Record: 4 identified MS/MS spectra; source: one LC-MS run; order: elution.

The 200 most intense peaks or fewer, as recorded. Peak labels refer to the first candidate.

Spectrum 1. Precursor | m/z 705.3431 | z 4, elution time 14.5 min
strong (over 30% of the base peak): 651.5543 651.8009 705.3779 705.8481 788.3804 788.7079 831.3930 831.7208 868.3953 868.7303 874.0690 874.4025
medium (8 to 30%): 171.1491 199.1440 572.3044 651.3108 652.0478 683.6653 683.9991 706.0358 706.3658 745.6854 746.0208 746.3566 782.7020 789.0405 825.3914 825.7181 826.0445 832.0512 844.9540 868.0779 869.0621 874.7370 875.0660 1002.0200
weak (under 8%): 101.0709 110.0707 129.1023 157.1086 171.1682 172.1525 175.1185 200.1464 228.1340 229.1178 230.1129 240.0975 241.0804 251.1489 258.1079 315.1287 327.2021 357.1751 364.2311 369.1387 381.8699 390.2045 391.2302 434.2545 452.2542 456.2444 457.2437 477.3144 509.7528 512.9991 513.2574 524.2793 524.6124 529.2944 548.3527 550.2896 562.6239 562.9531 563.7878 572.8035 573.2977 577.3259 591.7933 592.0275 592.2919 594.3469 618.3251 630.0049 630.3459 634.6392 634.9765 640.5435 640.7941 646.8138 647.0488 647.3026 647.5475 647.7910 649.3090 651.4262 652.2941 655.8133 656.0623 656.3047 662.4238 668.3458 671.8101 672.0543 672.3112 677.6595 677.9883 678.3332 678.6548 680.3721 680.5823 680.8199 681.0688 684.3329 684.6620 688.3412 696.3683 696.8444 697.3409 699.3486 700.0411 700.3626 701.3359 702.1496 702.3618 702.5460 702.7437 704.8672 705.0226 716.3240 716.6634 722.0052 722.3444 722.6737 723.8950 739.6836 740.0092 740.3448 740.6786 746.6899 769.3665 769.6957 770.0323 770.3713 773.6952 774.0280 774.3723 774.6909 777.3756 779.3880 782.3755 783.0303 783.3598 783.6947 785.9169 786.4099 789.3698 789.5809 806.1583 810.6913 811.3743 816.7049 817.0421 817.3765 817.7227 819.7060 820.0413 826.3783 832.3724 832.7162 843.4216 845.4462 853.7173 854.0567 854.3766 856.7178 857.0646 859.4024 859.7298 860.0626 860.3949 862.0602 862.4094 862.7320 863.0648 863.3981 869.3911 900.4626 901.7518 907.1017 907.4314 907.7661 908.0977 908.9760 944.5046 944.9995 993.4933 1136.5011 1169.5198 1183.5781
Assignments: 175.1185 y1 +R; 390.2045 y3 +SQ; 572.3044 y9²⁺; 381.8699 y9³⁺; 785.9169 y13²⁺; 524.2793 y13³⁺; 843.4216 y14²⁺ +D; 562.6239 y14³⁺; 634.6392 y16³⁺ +SE; 683.6653 y17³⁺ +F; 722.0052 y18³⁺ +D; 745.6854 y19³⁺ +A; 769.3665 y20³⁺ +A; 788.3804 y21³⁺ +G; 831.3930 y22³⁺ +E; 874.0690 y23³⁺ +Q; 907.1017 y24³⁺ +V; 199.1440 b2 +VV; 327.2021 b3 +Q; 456.2444 b4 +E; 513.2574 b5 +G; 157.1086 y1-H2O; 716.3240 y6-H2O; 563.7878 y9-NH3²⁺; 171.1491 a2; 240.0975 internal-EGA-H2O; 258.1079 internal-EGA; 315.1287 internal-QEG; 357.1751 internal-VQE; 101.0709 imm Q; 172.1525 a2 M+1; 200.1464 b2 M+1; 457.2437 b4 M+1; 524.6124 y13³⁺ M+1; 562.9531 y14³⁺ M+1; 572.8035 y9²⁺ M+1; 634.9765 y16³⁺ M+1; 683.9991 y17³⁺ M+1; 684.3329 y17³⁺ M+2; 684.6620 y17³⁺ M+3; 722.3444 y18³⁺ M+1; 722.6737 y18³⁺ M+2; 746.0208 y19³⁺ M+1; 746.3566 y19³⁺ M+2; 746.6899 y19³⁺ M+3; 769.6957 y20³⁺ M+1; 770.0323 y20³⁺ M+2; 770.3713 y20³⁺ M+3; 788.7079 y21³⁺ M+1; 789.0405 y21³⁺ M+2; 789.3698 y21³⁺ M+3; 831.7208 y22³⁺ M+1; 832.0512 y22³⁺ M+2; 874.4025 y23³⁺ M+1; 874.7370 y23³⁺ M+2; 875.0660 y23³⁺ M+3; 907.4314 y24³⁺ M+1; 907.7661 y24³⁺ M+2; 908.0977 y24³⁺ M+3
Peptide matches:
1) VVQEGAADFSEDAAREPRRTNESQR, probability 0.99

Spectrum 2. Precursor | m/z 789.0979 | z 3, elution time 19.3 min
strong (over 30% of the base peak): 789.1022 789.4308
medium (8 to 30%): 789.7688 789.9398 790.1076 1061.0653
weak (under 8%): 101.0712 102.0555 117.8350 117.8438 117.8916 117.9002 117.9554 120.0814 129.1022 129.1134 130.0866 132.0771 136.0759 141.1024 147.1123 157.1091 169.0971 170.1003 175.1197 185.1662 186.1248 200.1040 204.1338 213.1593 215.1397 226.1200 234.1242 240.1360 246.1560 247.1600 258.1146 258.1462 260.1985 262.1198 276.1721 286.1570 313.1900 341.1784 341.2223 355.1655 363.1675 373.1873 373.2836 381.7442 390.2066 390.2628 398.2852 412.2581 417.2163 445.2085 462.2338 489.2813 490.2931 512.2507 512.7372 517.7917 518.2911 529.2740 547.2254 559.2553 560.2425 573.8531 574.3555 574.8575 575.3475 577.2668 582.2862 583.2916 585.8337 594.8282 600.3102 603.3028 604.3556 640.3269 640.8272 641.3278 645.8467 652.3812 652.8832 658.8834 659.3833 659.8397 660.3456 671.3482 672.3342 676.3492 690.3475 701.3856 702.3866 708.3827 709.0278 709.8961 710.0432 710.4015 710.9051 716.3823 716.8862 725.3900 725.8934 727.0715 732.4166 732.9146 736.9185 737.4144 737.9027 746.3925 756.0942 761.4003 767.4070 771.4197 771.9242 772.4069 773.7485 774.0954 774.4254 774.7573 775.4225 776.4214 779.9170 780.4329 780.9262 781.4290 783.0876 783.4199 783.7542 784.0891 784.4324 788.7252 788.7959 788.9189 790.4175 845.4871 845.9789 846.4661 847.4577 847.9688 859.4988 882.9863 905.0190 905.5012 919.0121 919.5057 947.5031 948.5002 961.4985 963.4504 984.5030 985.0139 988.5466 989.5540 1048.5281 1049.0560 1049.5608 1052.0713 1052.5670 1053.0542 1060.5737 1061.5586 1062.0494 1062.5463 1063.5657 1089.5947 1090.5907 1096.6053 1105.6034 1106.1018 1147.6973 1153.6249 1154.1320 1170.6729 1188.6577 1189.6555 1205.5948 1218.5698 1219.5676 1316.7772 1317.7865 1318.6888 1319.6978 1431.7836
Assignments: 175.1197 y1 +R; 246.1560 y2 +A; 529.2740 y5 +PAD; 676.3492 y6 +F; 775.4225 y7 +V; 846.4661 y8 +A; 947.5031 y9 +T; 984.5030 y20²⁺; 1048.5281 y21²⁺ +K; 398.2852 b3 +RLK; 390.2628 b7²⁺; 652.3812 b13²⁺; 709.8961 b14²⁺ +D; 845.4871 b17²⁺ +TAV; 919.0121 b18²⁺ +F; 1060.5737 b21²⁺ +PAD; 157.1091 y1-H2O; 512.2507 y5-NH3; 381.7442 b7-NH3²⁺; 701.3856 b14-NH3²⁺; 1052.0713 b21-NH3²⁺; 129.1134 a1; 783.0876 parent-H2O³⁺; 783.4199 parent-NH3³⁺; 789.1022 parent³⁺; 226.1200 internal-PGA; 355.1655 internal-PADA; 102.0555 imm E; 120.0814 imm F; 247.1600 y2 M+1; 652.8832 b13²⁺ M+1; 710.4015 b14²⁺ M+1; 710.9051 b14²⁺ M+2; 776.4214 y7 M+1; 783.7542 parent-NH3³⁺ M+1; 784.0891 parent-NH3³⁺ M+2; 789.4308 parent³⁺ M+1; 789.7688 parent³⁺ M+2; 790.1076 parent³⁺ M+3; 919.5057 b18²⁺ M+1; 948.5002 y9 M+1; 1052.5670 b21-NH3²⁺ M+1
Peptide matches:
1) RLKPGARPLAGGEDTAVFPADAR, probability 0.90

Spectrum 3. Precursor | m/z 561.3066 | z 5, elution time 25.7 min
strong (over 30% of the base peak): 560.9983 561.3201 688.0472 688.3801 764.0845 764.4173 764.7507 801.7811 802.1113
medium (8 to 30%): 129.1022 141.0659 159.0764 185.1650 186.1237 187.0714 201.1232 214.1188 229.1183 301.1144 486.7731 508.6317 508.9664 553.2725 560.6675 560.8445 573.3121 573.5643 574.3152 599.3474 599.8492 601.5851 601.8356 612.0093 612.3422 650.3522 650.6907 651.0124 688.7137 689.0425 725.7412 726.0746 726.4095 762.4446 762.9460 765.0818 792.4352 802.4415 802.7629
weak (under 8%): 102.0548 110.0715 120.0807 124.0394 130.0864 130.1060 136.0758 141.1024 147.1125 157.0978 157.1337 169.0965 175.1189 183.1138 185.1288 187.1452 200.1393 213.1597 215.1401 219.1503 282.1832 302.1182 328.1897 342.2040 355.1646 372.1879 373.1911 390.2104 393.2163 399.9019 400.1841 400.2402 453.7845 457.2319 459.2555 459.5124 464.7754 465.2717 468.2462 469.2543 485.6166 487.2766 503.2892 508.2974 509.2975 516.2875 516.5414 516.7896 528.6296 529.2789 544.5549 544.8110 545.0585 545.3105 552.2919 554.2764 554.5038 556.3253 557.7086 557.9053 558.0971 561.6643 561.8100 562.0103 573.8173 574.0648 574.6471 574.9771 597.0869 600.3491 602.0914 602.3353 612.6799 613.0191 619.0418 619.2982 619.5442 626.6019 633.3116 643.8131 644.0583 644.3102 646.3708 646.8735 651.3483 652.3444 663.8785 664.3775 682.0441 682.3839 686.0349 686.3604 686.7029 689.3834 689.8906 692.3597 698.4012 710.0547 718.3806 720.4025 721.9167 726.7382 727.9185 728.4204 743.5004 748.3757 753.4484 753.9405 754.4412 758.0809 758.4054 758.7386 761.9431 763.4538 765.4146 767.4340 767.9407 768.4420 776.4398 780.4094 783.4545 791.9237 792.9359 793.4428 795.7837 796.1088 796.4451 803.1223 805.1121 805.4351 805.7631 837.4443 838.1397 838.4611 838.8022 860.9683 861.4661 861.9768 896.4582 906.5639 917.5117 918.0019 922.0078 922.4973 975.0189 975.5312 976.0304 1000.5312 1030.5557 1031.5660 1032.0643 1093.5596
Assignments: 175.1189 y1 +R; 486.7731 y8²⁺; 599.3474 y10²⁺ +PK; 399.9019 y10³⁺; 727.9185 y12²⁺ +KE; 485.6166 y12³⁺; 792.4352 y13²⁺ +E; 528.6296 y13³⁺; 860.9683 y14²⁺ +H; 917.5117 y15²⁺ +L; 612.0093 y15³⁺; 975.0189 y16²⁺ +D; 650.3522 y16³⁺; 1031.5660 y17²⁺ +L; 688.0472 y17³⁺; 725.7412 y18³⁺ +I; 764.0845 y19³⁺ +D; 801.7811 y20³⁺ +I; 187.0714 b2 +GE; 301.1144 b3 +N; 400.1841 b4 +V; 758.4054 y6-H2O; 837.4443 b8-NH3; 159.0764 a2; 372.1879 a4; 557.7086 parent-H2O⁵⁺; 557.9053 parent-NH3⁵⁺; 185.1650 internal-VI-CO; 186.1237 internal-NV-CO; 201.1232 internal-ID-CO; 213.1597 internal-VI; 214.1188 internal-NV; 229.1183 internal-ID; 328.1897 internal-VID; 342.2040 internal-IDI; 457.2319 internal-DILD; 102.0548 imm E; 110.0715 imm H; 302.1182 b3 M+1; 373.1911 a4 M+1; 400.2402 y10³⁺ M+1; 487.2766 y8²⁺ M+1; 599.8492 y10²⁺ M+1; 600.3491 y10²⁺ M+2; 612.3422 y15³⁺ M+1; 612.6799 y15³⁺ M+2; 613.0191 y15³⁺ M+3; 650.6907 y16³⁺ M+1; 688.3801 y17³⁺ M+1; 688.7137 y17³⁺ M+2; 689.0425 y17³⁺ M+3; 726.0746 y18³⁺ M+1; 726.4095 y18³⁺ M+2; 726.7382 y18³⁺ M+3; 728.4204 y12²⁺ M+1; 764.4173 y19³⁺ M+1; 764.7507 y19³⁺ M+2; 765.0818 y19³⁺ M+3; 792.9359 y13²⁺ M+1; 793.4428 y13²⁺ M+2; 802.1113 y20³⁺ M+1; 802.4415 y20³⁺ M+2; 861.4661 y14²⁺ M+1; 1032.0643 y17²⁺ M+1
Peptide matches:
1) GENVIDILDLHEKEPKPVRGMKER, probability 0.99

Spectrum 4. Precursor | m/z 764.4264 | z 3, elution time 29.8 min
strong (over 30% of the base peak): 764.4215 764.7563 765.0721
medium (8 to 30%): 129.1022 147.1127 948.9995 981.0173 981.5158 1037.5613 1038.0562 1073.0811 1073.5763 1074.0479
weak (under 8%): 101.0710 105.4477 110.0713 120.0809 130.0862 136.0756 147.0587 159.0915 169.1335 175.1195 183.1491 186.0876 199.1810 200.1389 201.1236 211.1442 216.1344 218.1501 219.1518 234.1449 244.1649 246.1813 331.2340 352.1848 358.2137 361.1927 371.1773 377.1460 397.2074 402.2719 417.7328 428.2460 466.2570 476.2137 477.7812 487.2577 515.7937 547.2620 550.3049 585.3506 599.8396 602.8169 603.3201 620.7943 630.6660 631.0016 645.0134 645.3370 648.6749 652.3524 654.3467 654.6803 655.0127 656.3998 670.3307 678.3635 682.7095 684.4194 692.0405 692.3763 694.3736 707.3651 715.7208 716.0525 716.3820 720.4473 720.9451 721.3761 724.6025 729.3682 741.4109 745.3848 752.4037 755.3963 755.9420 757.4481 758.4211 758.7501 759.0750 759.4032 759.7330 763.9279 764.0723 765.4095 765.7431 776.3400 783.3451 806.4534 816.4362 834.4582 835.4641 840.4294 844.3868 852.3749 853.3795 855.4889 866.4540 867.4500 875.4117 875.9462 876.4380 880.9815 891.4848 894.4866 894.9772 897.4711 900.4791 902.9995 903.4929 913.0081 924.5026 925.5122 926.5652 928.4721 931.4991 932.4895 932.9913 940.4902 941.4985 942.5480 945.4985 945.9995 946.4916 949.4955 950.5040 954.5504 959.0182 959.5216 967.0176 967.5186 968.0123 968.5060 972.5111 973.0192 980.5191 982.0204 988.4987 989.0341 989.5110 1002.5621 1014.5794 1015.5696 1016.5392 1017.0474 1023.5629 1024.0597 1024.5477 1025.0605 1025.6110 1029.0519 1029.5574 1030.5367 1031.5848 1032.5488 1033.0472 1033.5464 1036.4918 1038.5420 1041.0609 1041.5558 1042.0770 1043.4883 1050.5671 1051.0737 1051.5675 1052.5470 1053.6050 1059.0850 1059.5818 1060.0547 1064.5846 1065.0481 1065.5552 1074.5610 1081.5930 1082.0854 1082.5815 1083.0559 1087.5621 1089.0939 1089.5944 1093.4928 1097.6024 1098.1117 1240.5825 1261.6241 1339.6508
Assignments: 147.1127 y1 +K; 218.1501 y2 +A; 331.2340 y3 +L; 402.2719 y4 +A; 720.4473 y12²⁺; 902.9995 y15²⁺ +SYD; 1041.0609 y17²⁺ +FE; 1097.6024 y18²⁺ +L; 211.1442 b2 +PL; 358.2137 b3 +F; 487.2577 b4 +E; 852.3749 b7 +SYD; 880.9815 b14²⁺; 945.4985 b15²⁺ +E; 981.0173 b16²⁺ +A; 1037.5613 b17²⁺ +L; 1073.0811 b18²⁺ +A; 129.1022 y1-H2O; 130.0862 y1-NH3; 200.1389 y2-H2O; 201.1236 y2-NH3; 741.4109 y7-NH3; 894.4866 y15-NH3²⁺; 959.0182 y16-NH3²⁺; 1032.5488 y17-NH3²⁺; 1089.0939 y18-NH3²⁺; 694.3736 b11-H2O²⁺; 972.5111 b16-NH3²⁺; 1029.0519 b17-NH3²⁺; 183.1491 a2; 758.4211 parent-H2O³⁺; 758.7501 parent-NH3³⁺; 764.4215 parent³⁺; 101.0710 imm Q; 120.0809 imm F; 136.0756 imm Y; 219.1518 y2 M+1; 720.9451 y12²⁺ M+1; 764.7563 parent³⁺ M+1; 853.3795 b7 M+1; 945.9995 b15²⁺ M+1; 959.5216 y16-NH3²⁺ M+1; 973.0192 b16-NH3²⁺ M+1; 981.5158 b16²⁺ M+1; 982.0204 b16²⁺ M+2; 1029.5574 b17-NH3²⁺ M+1; 1033.0472 y17-NH3²⁺ M+1; 1033.5464 y17-NH3²⁺ M+2; 1038.0562 b17²⁺ M+1; 1041.5558 y17²⁺ M+1; 1073.5763 b18²⁺ M+1; 1089.5944 y18-NH3²⁺ M+1; 1098.1117 y18²⁺ M+1
Peptide matches:
1) PLFESYDRRIKQINEALAK, probability 0.99

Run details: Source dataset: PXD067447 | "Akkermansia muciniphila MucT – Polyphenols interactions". Species: Akkermansia muciniphila ATCC BAA-835. Sample conditions: strain: MucT (ATCC BAA-835); material: cells; medium: basal medium; treatment: vehicle control; time: 12 h. Digestion protease: trypsin. Recorded with HCD fragmentation (instrument: Orbitrap Exploris 480).